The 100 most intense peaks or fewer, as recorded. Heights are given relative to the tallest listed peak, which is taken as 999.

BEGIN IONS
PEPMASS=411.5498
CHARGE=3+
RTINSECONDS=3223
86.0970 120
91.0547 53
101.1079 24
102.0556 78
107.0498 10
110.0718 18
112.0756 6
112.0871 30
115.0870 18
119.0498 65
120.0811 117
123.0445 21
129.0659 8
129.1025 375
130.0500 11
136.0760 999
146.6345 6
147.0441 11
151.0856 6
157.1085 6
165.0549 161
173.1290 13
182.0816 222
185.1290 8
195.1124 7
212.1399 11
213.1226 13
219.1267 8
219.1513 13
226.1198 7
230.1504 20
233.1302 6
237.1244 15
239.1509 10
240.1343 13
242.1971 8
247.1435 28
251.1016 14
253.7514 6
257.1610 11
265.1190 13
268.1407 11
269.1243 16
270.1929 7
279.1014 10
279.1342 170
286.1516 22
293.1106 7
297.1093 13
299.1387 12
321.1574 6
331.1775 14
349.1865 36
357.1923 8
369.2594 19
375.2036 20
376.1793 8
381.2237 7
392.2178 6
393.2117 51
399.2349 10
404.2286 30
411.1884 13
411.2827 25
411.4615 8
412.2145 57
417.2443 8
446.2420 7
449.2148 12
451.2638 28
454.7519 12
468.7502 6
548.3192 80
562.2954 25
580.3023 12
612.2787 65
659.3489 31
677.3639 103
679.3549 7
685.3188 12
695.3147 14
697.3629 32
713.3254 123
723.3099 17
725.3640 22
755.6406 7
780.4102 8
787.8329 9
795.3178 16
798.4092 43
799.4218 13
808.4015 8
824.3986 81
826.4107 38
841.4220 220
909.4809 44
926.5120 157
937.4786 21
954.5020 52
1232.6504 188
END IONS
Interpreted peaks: 182.0816 y1, 279.1342 y2, 392.2178 y3, 548.3192 y4, 677.3639 y5, 230.1504 b2, 393.2117 b3, 685.3188 b5, 841.4220 b6, 954.5020 b7, 659.3489 y5-H2O, 212.1399 b2-H2O, 213.1226 b2-NH3, 375.2036 b3-H2O, 824.3986 b6-NH3, 937.4786 b7-NH3, 468.7502 b7-H2O(2+), 101.1079 a1, 926.5120 a7, 237.1244 TY-CO internal, 242.1971 RL-CO internal, 265.1190 TY internal, 268.1407 ER-H2O internal, 270.1929 RL internal, 286.1516 ER internal, 381.2237 ERL-H2O internal, 399.2349 ERL internal, 449.2148 YER internal, 562.2954 YERL internal, 612.2787 YYER internal, 86.0970 imm. L/I, 102.0556 imm. E, 112.0871 imm. R-NH3, 136.0760 imm. Y
Top candidate: KTYYERLPY
Probability: 99%
Modified residues: none; Formula: C59H85N13O16; Monoisotopic mass: 1231.6237 Da; Error: +3.1 ppm; Matched intensity: 58%; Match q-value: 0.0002; Protein: CWF19-like protein 1 (CWF19L1, Q69YN2); Position in protein: 199-207; Taxon: Homo sapiens; Residues whose order the peaks leave open: K1-T2

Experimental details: Source species: Homo sapiens. The sample: extract: MHC class I immunoprecipitated peptides. No protease was added before measurement. The experiment used orbitrap as its mass spectrometer.